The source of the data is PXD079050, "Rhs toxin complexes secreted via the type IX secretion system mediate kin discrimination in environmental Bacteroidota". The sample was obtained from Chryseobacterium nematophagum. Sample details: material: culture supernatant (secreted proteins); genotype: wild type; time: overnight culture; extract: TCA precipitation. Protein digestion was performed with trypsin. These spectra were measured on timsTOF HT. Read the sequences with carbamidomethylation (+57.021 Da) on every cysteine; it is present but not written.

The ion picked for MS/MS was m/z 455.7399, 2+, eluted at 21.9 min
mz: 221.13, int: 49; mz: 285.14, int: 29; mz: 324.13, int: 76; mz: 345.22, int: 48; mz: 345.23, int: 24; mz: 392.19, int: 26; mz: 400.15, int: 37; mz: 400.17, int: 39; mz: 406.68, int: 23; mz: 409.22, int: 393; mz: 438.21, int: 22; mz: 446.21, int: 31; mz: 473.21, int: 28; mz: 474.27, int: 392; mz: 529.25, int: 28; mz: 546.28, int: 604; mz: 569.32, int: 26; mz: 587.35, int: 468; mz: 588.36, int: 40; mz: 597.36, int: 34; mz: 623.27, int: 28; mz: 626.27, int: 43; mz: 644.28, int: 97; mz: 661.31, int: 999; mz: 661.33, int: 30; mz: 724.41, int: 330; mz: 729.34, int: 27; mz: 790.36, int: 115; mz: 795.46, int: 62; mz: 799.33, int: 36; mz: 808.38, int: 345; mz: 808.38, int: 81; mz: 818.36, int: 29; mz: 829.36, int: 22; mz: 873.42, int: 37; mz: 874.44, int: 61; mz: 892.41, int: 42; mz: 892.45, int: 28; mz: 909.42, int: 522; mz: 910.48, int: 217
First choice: DAHIEGIR
Assignment confidence: almost certain
Modifications: none | Elemental formula: C38H63N13O13 | Precursor error: -1.7 ppm | Protein: NADH-quinone oxidoreductase subunit F (nuoF, A0A3M7TES4) | Position in protein: 9-16 | Taxon: Chryseobacterium nematophagum | Measured neutral mass: 909.465 Da | Order not shown by the fragments: I7-R8
What each peak is: {"b3": 324.13, "y3": 345.22, "y4": 474.27, "y5": 587.35, "b6": 623.27, "y6": 724.41, "y7": 795.46, "prec": 910.48}
Apparently also in the isolation window: TFDHFSR (2+, m/z 455.21): y3 409.22, y4 546.28, y5 661.31, y6 808.38